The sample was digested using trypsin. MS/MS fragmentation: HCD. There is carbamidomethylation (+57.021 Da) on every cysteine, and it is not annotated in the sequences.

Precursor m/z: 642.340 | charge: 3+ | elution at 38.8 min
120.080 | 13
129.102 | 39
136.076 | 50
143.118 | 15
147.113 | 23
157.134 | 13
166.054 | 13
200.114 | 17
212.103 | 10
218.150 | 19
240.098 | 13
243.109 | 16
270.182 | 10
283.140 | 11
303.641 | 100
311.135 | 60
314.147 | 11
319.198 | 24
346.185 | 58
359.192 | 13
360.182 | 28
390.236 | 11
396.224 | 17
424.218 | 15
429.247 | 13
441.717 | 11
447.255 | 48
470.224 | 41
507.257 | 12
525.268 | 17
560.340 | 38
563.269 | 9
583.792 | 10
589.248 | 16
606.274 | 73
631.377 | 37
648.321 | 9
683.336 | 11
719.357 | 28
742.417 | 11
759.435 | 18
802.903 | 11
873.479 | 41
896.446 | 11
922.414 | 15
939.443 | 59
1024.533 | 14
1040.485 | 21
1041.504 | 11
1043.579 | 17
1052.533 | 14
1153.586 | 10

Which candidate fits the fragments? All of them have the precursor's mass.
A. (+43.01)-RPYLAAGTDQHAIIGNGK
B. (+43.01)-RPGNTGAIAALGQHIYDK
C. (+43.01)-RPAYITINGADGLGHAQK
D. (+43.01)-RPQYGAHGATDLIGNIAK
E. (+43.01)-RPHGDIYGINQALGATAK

It is E, (+43.01)-RPHGDIYGINQALGATAK.

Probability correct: 99%
Peak labels: 129.102 is y1-H2O | 136.076 is imm(Y) | 147.113 is y1 | 200.114 is b1 | 218.150 is y2 | 243.109 is int. NQ | 303.641 is b5++ | 314.147 is int. NQA | 319.198 is y3 | 360.182 is b6++ | 390.236 is y4 | 429.247 is y5-H2O | 441.717 is b7++ | 447.255 is y5 | 470.224 is b8++ | 560.340 is y6 | 583.792 is b10++ | 589.248 is b5-NH3 | 606.274 is b5 | 631.377 is y7 | 683.336 is b12++ | 719.357 is b6 | 759.435 is y8 | 873.479 is y9 | 922.414 is b8-NH3 | 939.443 is b8 | 1024.533 is a9 | 1043.579 is y11 | 1052.533 is b9